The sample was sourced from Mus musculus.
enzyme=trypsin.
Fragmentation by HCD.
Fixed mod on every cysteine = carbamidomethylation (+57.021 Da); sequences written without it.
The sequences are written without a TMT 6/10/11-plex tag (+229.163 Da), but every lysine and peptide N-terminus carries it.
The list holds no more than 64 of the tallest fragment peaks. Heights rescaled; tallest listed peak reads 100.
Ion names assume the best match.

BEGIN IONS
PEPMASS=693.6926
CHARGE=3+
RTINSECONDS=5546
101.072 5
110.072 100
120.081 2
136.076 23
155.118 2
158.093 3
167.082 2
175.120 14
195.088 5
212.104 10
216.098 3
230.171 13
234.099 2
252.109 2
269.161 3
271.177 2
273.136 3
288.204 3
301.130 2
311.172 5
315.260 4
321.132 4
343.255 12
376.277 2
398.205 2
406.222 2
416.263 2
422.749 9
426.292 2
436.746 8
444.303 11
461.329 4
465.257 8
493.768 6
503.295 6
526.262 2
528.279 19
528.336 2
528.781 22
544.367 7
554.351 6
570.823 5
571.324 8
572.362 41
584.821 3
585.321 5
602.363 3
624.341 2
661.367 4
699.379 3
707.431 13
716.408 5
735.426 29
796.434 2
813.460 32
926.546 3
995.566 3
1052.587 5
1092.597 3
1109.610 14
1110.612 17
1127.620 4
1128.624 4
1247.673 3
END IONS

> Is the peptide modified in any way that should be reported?
Yes, phosphorylation on S8.

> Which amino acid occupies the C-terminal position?
Arginine, i.e. R.

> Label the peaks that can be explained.
y1 = 175.120 | y2 = 288.204 | y3 = 416.263 | y4 = 503.295 | y5 = 602.363 | y6 = 716.408 | y7 = 813.460 | y8 = 926.546 | b1 = 343.255 | b2 = 444.303 | b3 = 572.362 | b4 = 735.426 | b5(2+) = 436.746 | b6(2+) = 465.257 | b7(2+) = 493.768 | y1-NH3 = 158.093 | y2-NH3 = 271.177 | y6-NH3 = 699.379 | y7-NH3 = 796.434 | y9-H3PO4 = 995.566 | y10-H3PO4 = 1052.587 | y11-H3PO4 = 1109.610 | b2-H2O = 426.292 | b3-H2O = 554.351 | b8-H3PO4(2+) = 528.279 | b9-H3PO4(2+) = 584.821 | a1 = 315.260 | a3 = 544.367 | a4 = 707.431 | int HG = 195.088 | int PN = 212.104 | int SQ = 216.098 | int HGG = 252.109 | int YH-CO = 273.136 | int YH = 301.130 | int PNV = 311.172 | int PNVS = 398.205 | int PNVSQ = 526.262 | imm(Q) = 101.072 | imm(H) = 110.072 | imm(Y) = 136.076 | cleaved tag = 230.171 | b8-H3PO4(2+) 13C = 528.781 | y11-H3PO4 13C = 1110.612

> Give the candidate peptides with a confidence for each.
LTQYHGGS(+79.97)LPNVSQLR
Estimated confidence: confident, 99%